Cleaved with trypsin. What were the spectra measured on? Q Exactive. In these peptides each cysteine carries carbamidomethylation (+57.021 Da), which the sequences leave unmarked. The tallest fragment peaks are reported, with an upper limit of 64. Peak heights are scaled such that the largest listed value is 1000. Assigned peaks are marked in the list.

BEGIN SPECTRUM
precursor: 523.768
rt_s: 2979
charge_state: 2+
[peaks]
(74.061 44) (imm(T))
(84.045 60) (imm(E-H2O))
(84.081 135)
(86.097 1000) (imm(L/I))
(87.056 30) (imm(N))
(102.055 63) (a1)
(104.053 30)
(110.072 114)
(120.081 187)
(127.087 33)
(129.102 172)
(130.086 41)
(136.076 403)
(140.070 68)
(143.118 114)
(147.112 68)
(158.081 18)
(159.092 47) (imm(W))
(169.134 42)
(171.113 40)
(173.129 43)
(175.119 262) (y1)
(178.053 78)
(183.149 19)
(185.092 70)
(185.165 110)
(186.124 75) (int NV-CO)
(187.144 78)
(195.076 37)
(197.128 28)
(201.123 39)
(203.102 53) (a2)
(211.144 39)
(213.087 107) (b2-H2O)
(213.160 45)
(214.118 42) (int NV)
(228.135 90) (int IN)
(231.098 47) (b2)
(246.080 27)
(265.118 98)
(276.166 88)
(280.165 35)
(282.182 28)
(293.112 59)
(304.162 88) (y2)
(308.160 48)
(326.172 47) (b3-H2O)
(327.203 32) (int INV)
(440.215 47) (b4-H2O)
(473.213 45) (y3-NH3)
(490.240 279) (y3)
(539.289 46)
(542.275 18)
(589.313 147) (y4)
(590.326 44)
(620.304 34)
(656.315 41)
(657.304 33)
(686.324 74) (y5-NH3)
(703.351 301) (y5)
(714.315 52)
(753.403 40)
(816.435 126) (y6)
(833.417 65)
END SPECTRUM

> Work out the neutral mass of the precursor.
1045.521 Da, which is the difference m/z − 1.00728 multiplied by 2.

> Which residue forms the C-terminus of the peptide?
Arginine (R)

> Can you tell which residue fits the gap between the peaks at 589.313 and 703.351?
It works out to 114.038, which fits asparagine (N) (residue mass 114.043).

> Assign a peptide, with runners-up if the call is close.
ETINVWER
Match probability: 99%

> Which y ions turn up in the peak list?
y1, y2, y3, y4, y5 and y6.

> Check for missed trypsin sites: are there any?
No, none.